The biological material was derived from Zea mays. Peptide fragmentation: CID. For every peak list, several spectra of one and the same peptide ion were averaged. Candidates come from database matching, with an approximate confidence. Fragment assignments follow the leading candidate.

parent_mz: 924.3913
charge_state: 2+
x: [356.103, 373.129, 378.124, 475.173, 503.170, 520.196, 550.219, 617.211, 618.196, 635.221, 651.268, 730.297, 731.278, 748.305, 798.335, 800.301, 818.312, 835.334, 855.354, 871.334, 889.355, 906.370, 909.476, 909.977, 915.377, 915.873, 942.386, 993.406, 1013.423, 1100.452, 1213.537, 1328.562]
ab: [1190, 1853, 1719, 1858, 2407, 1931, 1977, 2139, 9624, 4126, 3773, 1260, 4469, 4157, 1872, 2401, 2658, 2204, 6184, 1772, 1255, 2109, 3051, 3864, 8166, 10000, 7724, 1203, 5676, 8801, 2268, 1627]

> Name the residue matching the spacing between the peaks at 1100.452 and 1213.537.
The difference is 113.085, which corresponds to leucine or isoleucine (L/I), residue mass 113.084.

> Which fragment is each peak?
y4 (550.219), y5 +T (651.268), y6 +F (798.335), y7 +G (855.354), y8 +S (942.386), y9 +A (1013.423), y10 +S (1100.452), y11 +L (1213.537), y12 +D (1328.562), b3 +QED (373.129), b4 +F (520.196), b5 +D (635.221), b6 +L (748.305), b7 +S (835.334), b8 +A (906.370), b9 +S (993.406), b3-NH3 (356.103), b4-NH3 (503.170), b5-H2O (617.211), b5-NH3 (618.196), b6-H2O (730.297), b6-NH3 (731.278), b7-NH3 (818.312), prec-H2O^2 (915.377), prec-NH3^2 (915.873), internal DFD (378.124)

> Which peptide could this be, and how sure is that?
* QEDFDLSASGFTDC[Carbamidomethyl]QK (prob. 99%)

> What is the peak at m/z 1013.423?
Peak at m/z 1013.423, assigned y9: the last 9 residues (ASGFTDCQK), charge 1+.

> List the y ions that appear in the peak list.
y4, y5, y6, y7, y8, y9, y10, y11 and y12.